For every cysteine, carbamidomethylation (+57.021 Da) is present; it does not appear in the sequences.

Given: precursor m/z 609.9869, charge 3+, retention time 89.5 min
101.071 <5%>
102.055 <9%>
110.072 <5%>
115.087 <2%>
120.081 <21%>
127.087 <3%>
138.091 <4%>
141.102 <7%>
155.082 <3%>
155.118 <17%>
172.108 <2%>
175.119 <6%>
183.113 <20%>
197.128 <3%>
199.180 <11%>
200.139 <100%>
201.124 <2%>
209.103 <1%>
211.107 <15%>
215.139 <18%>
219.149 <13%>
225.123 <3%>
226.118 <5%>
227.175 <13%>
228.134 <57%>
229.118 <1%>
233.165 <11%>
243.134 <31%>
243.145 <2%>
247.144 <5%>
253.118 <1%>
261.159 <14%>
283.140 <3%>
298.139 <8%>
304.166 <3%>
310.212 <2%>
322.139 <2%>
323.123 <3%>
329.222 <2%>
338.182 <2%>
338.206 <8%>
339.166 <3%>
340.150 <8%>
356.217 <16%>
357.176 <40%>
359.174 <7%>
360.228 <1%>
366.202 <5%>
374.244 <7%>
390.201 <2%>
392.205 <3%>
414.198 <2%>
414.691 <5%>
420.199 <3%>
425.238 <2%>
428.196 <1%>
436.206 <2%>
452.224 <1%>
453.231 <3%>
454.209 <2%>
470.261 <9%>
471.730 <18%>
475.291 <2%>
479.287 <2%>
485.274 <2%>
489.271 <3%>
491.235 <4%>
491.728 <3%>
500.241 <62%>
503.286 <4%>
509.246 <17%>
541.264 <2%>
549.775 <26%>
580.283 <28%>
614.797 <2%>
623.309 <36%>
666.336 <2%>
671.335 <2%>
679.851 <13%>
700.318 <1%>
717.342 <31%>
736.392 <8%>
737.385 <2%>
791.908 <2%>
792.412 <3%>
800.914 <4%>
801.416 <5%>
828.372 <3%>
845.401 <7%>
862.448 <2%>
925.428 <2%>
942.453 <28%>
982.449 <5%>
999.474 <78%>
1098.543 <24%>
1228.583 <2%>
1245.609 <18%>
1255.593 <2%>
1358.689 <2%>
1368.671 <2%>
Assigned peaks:
y1	175.119
y2	338.182
y3	452.224
y4	509.246
y5	580.283
y6	717.342
y6^2	359.174
y7	845.401
y8	942.453
y8^2	471.730
y9	999.474
y9^2	500.241
y10	1098.543
y10^2	549.775
y11	1245.609
y11^2	623.309
y12	1358.689
y12^2	679.851
y13^2	736.392
y14^2	800.914
b2	228.134
b3	357.176
b4	470.261
y4-18	491.235
y6-17	700.318
y7-17	828.372
y7-17^2	414.691
y8-17	925.428
y9-17	982.449
y9-17^2	491.728
y10-17^2	541.264
y11-17	1228.583
y11-17^2	614.797
y12-17^2	671.335
y14-18^2	791.908
b2-17	211.107
b3-18	339.166
b3-17	340.150
b4-17	453.231
a2	200.139
internal GP-28	127.087
internal GP	155.082
internal LI-28	199.180
internal HA	209.103
internal LE-28	215.139
internal FV-28	219.149
internal LE-18	225.123
internal PQ	226.118
internal LI	227.175
internal IF-28	233.165
internal LE	243.134
internal FV	247.144
internal IF	261.159
internal GPQ	283.140
internal FVG	304.166
internal LEL-18	338.206
internal LEL	356.217
internal IFV	360.228
internal LIF	374.244
internal GPQH	420.199
internal ELIF	503.286
immonium Q	101.071
immonium E	102.055
immonium H	110.072
immonium F	120.081
y14-18^2 13C	792.412
y14^2 13C	801.416
Likeliest peptide: NLELIFVGPQHAGNYR, probability 99%
Calculated mass: 1826.9428 Da
Precursor error: -2.1 ppm
Bonds covered: 14 of 15
Taxon: Homo sapiens
Measured neutral mass: 1826.939 Da
Residues the ladder does not order: N1-L2

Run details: The sample comes from Homo sapiens. The sample: extract: depleted plasma, basic reversed-phase peptide fraction; fraction: 6. Fragmentation | HCD.